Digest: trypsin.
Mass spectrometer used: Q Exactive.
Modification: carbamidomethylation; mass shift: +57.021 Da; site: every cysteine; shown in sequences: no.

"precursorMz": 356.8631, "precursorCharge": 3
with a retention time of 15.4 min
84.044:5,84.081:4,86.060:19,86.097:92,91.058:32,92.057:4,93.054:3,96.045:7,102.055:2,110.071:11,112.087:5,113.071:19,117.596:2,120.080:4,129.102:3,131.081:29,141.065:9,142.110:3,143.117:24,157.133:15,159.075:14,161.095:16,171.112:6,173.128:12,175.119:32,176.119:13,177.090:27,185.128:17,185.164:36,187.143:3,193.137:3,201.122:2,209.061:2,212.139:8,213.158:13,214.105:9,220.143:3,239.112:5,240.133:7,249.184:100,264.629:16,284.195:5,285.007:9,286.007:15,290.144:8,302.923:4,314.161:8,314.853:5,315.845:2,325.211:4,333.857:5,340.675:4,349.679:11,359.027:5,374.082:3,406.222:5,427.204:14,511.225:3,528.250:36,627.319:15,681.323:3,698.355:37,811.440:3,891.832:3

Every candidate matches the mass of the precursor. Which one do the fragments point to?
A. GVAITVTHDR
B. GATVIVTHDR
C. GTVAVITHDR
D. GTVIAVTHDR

Chosen: D (GTVIAVTHDR).

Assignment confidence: confident, 99%
Fragment ions:
immonium L/I 86.097
immonium H 110.071
immonium R-NH3 112.087
a2 131.081
b2-H2O 141.065
int. AV-CO 143.117
int. IA-CO 157.133
b2 159.075
int. AV 171.112
int. TV-CO 173.128
y1 175.119
int. IA 185.128
int. VI-CO 185.164
int. TV 201.122
int. VI 213.158
y3++ 214.105
int. TH 239.112
b3-H2O 240.133
y4++ 264.629
int. VIA 284.195
y2 290.144
y5++ 314.161
y6-H2O++ 340.675
y6++ 349.679
y7++ 406.222
y3 427.204
y4-NH3 511.225
y4 528.250
y5 627.319
y6-NH3 681.323
y6 698.355
y7 811.440